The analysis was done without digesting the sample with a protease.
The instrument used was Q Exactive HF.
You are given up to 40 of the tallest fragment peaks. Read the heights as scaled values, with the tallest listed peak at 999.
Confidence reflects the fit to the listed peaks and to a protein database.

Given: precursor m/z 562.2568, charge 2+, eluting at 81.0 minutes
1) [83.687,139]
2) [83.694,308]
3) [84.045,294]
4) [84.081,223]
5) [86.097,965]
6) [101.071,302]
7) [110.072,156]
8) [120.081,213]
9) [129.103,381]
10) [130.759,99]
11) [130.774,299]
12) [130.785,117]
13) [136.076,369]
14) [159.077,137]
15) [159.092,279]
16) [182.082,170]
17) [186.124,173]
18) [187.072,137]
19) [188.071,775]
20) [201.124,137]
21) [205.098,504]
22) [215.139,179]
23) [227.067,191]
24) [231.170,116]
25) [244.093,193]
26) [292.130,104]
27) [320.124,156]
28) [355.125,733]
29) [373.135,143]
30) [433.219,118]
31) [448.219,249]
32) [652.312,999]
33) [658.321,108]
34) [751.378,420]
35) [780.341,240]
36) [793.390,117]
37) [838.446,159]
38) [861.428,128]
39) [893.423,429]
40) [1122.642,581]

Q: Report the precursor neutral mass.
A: Multiplying (m/z − 1.00728) by 2 gives a neutral mass of 1122.499 Da.

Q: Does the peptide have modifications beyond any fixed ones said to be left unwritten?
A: None.

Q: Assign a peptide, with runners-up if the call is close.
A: EDQVGKFDW
Est. probability: 98%

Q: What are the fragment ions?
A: 84.045 is Imm-E-H2O | 84.081 is Imm-K-NH3 | 101.071 is Imm-Q | 120.081 is Imm-F | 159.092 is Imm-W | 205.098 is y1+ | 227.067 is b2-H2O+ | 320.124 is y2+ | 355.125 is b3-H2O+ | 373.135 is b3+ | 448.219 is internal GKFD | 652.312 is y5+ | 751.378 is y6+ | 861.428 is y7-H2O+

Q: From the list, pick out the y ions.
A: y1, y2, y5 and y6.

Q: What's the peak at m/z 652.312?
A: The ion observed at m/z 652.312 is y5+. It represents the last 5 residues (GKFDW), charge 1+.